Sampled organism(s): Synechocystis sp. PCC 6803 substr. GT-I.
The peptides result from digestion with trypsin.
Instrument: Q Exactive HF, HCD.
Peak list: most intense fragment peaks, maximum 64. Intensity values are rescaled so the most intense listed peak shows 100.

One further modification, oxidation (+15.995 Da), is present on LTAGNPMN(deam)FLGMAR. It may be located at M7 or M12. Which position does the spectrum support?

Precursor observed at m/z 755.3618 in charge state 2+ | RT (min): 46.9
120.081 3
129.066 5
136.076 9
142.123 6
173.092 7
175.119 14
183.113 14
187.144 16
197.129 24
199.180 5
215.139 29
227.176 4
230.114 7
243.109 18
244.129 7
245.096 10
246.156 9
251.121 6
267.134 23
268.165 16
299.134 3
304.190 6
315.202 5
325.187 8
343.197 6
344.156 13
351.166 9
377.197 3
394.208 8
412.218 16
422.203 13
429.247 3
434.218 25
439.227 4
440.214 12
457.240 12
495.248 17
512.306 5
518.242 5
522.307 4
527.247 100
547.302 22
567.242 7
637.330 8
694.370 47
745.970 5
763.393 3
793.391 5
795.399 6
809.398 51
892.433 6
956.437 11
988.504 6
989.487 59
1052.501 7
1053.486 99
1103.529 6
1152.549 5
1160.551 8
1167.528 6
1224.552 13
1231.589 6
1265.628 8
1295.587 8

Modification site M7, peptide LTAGNPM(ox)N(deam)FLGMAR. y4 at 434.218, y6 at 694.370 and y7 at 809.398 can be matched with the modification on M7, but not with it on M12.

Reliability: 0.99
Peak labels: 175.119 is y1 +R | 246.156 is y2 +A | 377.197 is y3 +M | 434.218 is y4 +G | 547.302 is y5 +L | 694.370 is y6 +F | 809.398 is y7 +N(deam) | 956.437 is y8 +M(ox) | 1053.486 is y9 +P | 527.247 is y9 2+ | 1167.528 is y10 +N | 1224.552 is y11 +G | 1295.587 is y12 +A | 215.139 is b2 +LT | 343.197 is b4 +AG | 457.240 is b5 +N | 892.433 is y8-CH4SO | 989.487 is y9-CH4SO | 495.248 is y9-CH4SO 2+ | 1103.529 is y10-CH4SO | 1160.551 is y11-CH4SO | 1231.589 is y12-CH4SO | 197.129 is b2-H2O | 268.165 is b3-H2O | 325.187 is b4-H2O | 439.227 is b5-H2O | 440.214 is b5-NH3 | 637.330 is b7-CH4SO | 187.144 is a2 | 315.202 is a4 | 429.247 is a5 | 129.066 is internal AG | 173.092 is internal TA | 230.114 is internal TAG | 243.109 is internal AGN | 245.096 is internal PM(ox) | 344.156 is internal TAGN | 120.081 is Imm-F